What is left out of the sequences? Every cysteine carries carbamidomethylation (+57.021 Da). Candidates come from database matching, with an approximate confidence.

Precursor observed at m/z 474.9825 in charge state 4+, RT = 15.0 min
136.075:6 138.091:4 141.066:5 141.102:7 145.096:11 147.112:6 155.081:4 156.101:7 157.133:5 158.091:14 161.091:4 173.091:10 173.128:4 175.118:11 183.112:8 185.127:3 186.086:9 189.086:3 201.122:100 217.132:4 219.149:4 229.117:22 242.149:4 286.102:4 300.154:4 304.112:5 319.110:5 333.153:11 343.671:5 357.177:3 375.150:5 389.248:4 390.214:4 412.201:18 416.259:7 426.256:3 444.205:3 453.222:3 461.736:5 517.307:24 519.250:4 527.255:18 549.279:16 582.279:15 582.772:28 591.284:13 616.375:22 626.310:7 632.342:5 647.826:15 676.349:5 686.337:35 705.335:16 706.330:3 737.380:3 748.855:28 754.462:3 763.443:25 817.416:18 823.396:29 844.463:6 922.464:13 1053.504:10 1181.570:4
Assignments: 145.096 = internal AT-CO, 155.081 = internal AT-H2O, 157.133 = internal LA-CO, 158.091 = y1-NH3, 161.091 = internal TS-CO, 173.091 = internal AT, 175.118 = y1, 185.127 = internal LA, 189.086 = internal TS, 201.122 = a2, 229.117 = b2, 242.149 = internal IQ, 286.102 = internal TSD-H2O, 300.154 = b3, 304.112 = internal TSD, 343.671 = y5^2, 357.177 = internal DIQ, 375.150 = internal ATSD, 389.248 = y3, 412.201 = y6^2, 444.205 = internal SDIQ, 453.222 = y7-NH3^2, 461.736 = y7^2, 527.255 = y8^2, 549.279 = y4, 582.279 = y9-H2O^2, 582.772 = y9-NH3^2, 591.284 = y9^2, 647.826 = y10^2, 686.337 = y5, 705.335 = y11^2, 748.855 = y12^2, 823.396 = y6, 922.464 = y7, 1053.504 = y8, 1181.570 = y9
Call: DLATSDIQMVHHCTIR
Estimated confidence: almost certain
Mods: only the fixed ones; Formula: C78H129N25O26S2; Intensity explained: 69%; Bonds covered: 13 of 15; Organism: Canis lupus; Neutral mass: 1895.901 Da; Order not fixed by the main ion series: D1-L2, T14-I15

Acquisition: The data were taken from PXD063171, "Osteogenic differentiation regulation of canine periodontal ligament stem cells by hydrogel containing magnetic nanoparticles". The origin of the sample is Canis lupus lupus. Sample conditions: material: periodontal ligament stem cells. Peptides were produced with trypsin as the protease. Instrument: Q Exactive.